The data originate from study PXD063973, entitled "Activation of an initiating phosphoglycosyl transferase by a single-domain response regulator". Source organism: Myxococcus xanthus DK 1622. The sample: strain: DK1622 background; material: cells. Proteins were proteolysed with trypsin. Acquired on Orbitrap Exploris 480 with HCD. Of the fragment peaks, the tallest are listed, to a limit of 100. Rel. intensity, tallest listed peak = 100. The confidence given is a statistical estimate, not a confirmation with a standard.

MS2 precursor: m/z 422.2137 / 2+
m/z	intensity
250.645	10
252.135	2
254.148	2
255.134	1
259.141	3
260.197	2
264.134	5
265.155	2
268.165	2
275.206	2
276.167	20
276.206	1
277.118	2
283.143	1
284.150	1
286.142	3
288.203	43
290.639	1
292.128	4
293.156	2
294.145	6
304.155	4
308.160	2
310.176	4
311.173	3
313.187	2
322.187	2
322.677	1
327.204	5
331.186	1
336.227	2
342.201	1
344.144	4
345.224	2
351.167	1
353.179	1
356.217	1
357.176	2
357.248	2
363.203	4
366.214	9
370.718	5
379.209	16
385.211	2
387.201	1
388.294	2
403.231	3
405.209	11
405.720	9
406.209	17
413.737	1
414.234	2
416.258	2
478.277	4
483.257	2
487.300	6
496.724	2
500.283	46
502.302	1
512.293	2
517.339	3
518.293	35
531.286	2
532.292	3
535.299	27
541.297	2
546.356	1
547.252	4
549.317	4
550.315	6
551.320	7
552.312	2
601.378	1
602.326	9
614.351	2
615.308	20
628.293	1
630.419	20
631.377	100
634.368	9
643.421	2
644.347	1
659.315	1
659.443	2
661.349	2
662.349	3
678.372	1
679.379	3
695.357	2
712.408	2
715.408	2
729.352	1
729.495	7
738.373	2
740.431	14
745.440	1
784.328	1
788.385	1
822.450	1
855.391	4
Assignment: DLDPDLR
Confidence in the match: 90%
Mods: none; Formula: C35H58N10O14; Calculated mass: 842.4134 Da; Explained intensity: 21%; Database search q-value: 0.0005; Source protein: Heat shock protein 70 family protein (MXAN_5323, Q1D1K0); Residues: 873-879; Precursor neutral mass: 842.413 Da; Residues the ladder does not order: D1-L2, L6-R7
Fragment assignments: 250.645 -> y4++, 288.203 -> y2+, 308.160 -> y5++, 344.144 -> b3+, 403.231 -> y3+, 483.257 -> y4-NH3+, 500.283 -> y4+, 615.308 -> y5+